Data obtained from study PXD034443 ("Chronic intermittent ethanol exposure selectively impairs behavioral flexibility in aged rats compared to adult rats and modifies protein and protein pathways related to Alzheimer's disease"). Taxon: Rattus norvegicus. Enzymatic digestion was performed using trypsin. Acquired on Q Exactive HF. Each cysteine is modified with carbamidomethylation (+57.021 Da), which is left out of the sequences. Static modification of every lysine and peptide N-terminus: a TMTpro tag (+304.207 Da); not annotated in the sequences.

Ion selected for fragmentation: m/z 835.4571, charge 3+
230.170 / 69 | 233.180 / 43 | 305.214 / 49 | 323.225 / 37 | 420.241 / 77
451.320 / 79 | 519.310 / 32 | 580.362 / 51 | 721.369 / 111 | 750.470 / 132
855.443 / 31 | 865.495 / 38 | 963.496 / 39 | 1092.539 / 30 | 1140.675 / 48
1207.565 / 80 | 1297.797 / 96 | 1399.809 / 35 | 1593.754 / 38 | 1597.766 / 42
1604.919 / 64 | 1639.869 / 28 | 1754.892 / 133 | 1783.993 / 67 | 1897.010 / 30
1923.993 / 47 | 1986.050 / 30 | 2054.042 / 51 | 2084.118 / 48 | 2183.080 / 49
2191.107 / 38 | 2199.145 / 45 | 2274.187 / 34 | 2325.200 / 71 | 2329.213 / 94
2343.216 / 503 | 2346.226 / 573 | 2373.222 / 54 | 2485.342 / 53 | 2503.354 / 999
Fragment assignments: 451.320 [y1 +K], 580.362 [y2 +E], 750.470 [y4 +GI], 865.495 [y5 +D], 1297.797 [y6 +K], 1783.993 [y10], 1986.050 [y12 +SD], 420.241 [b1 +D], 519.310 [b2 +V], 721.369 [b4 +SD], 963.496 [b6 +IE], 1092.539 [b7 +E], 1207.565 [b8 +D], 1639.869 [b9 +K], 1754.892 [b10 +D], 2054.042 [b13 +GIE], 305.214 [intact tag]
Candidate sequences:
  DVSDIEEDKDGIEK (high, 99%)
Modified residues: only the fixed ones
Theoretical neutral mass: 2503.3475 Da
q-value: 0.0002
Source protein: Hexokinase-2 (Hk2, P27881)
Measured neutral mass: 2503.349 Da